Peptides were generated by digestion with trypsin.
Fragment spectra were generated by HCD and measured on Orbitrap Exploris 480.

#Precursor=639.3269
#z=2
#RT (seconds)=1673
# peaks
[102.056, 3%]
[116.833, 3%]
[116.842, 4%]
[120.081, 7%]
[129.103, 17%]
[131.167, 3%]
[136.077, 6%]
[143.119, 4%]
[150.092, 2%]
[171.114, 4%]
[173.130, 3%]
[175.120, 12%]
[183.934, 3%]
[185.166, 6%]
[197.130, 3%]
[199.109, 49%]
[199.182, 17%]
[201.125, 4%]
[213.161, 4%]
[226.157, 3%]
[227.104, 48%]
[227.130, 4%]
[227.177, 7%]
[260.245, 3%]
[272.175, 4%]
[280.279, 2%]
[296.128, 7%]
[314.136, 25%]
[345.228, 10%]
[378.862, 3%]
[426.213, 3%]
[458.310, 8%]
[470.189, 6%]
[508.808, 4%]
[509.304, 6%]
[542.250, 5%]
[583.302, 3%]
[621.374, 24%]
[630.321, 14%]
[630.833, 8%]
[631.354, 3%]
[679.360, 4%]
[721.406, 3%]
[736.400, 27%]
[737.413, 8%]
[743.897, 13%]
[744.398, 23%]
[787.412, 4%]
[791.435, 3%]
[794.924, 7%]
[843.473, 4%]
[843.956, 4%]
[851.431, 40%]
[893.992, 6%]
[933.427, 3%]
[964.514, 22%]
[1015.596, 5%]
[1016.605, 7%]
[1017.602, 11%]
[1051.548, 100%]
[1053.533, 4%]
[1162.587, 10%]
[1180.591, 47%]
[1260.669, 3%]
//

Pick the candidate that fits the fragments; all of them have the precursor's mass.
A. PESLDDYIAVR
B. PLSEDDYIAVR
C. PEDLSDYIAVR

Choice A, PESLDDYIAVR. The number of matched b and y ions is 14 for A, 10 for B and 10 for C.

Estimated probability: 99%
Fragment annotation:
175.120 → y1
345.228 → y3
458.310 → y4
621.374 → y5
736.400 → y6
851.431 → y7
426.213 → y7²⁺
964.514 → y8
1051.548 → y9
1180.591 → y10
227.104 → b2
314.136 → b3
542.250 → b5
933.427 → b8
1162.587 → y10-H2O
296.128 → b3-H2O
199.109 → a2
630.321 → p-H2O²⁺
143.119 → AV-CO internal
171.114 → AV internal
173.130 → SL-CO internal
201.125 → SL internal
102.056 → E immonium
136.077 → Y immonium